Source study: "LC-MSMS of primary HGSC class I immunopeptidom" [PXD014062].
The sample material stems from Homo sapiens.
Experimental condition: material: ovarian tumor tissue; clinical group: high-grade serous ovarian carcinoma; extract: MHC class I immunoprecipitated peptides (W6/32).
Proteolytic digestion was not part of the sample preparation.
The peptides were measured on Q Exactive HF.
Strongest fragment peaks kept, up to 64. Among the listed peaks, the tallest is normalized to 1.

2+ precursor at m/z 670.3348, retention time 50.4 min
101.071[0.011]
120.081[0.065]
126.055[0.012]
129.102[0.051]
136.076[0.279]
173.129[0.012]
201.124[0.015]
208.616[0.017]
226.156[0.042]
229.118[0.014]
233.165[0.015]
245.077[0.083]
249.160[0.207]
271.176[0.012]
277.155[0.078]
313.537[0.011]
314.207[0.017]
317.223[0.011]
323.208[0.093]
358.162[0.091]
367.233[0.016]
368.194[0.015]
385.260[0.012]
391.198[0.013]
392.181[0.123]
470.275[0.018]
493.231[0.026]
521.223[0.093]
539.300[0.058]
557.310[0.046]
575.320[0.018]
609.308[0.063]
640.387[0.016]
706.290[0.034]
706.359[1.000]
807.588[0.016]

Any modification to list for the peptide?
No, nothing to report.

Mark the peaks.
y5 609.308
y6 706.359
b2 277.155
b3 392.181
b4 521.223
a2 249.160
a4 493.231
int(LD-28) 201.124
int(PK) 226.156
int(LD) 229.118
int(DE) 245.077
int(PPK) 323.208
int(LDE) 358.162
int(PPKF) 470.275
int(PPKFS) 557.310
imm. F 120.081
imm. Y 136.076

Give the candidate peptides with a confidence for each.
YLDEIPPKFSM
Confidence in the match: secure, 98%
Next best: n/a

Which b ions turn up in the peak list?
b2, b3 and b4.

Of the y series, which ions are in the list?
y5 and y6.

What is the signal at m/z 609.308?
m/z 609.308 = y5; the last 5 residues (PKFSM), charge 1+.

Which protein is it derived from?
Tumor-associated calcium signal transducer 2 (TACSTD2, P09758), residues 260 to 270.